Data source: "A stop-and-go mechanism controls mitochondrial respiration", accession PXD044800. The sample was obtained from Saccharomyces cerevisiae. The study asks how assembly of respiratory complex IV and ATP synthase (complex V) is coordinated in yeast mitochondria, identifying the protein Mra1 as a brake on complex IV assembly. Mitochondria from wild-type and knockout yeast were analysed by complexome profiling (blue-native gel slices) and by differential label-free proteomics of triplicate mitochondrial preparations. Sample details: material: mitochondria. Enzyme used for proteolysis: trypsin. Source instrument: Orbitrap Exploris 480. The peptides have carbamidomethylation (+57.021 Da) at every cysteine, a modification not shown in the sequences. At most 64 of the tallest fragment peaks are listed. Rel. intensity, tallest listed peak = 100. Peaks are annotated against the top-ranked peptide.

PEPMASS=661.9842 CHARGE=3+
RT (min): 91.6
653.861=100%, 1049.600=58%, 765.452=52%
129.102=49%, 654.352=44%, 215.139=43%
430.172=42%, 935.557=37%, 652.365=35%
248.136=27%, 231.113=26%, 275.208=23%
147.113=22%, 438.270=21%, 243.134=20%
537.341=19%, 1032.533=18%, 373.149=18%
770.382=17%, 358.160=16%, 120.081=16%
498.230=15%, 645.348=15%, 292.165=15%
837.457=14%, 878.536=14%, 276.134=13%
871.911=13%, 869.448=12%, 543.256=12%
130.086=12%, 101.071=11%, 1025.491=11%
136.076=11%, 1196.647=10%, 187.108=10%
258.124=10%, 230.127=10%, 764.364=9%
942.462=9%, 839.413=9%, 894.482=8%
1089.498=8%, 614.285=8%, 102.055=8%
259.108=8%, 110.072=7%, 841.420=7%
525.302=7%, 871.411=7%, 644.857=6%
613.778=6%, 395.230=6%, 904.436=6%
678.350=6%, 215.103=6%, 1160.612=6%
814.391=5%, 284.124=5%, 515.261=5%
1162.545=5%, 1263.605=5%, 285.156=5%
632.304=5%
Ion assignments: imm. E at 102.055 | imm. H at 110.072 | imm. F at 120.081 | y1-H2O at 129.102 | y1-NH3 at 130.086 | y1 at 147.113 | a2 at 215.139 | b2 at 243.134 | b3 at 358.160 | y3 at 395.230 | y10 2+ at 613.778 | y10 2+ isotope at 614.285 | y13 2+ at 764.364 | y15-CH4SO 2+ at 839.413 | y7 at 841.420 | y15 2+ at 871.411 | y15 2+ isotope at 871.911 | y8 at 942.462 | y9-CH4SO at 1025.491 | y9 at 1089.498 | y11-CH4SO at 1263.605
Likeliest peptide: LEDVSITHM[+15.9949]TFGP[+15.9949]EFTK
Certainty: tentative, 45%
Neutral mass: 1982.931 Da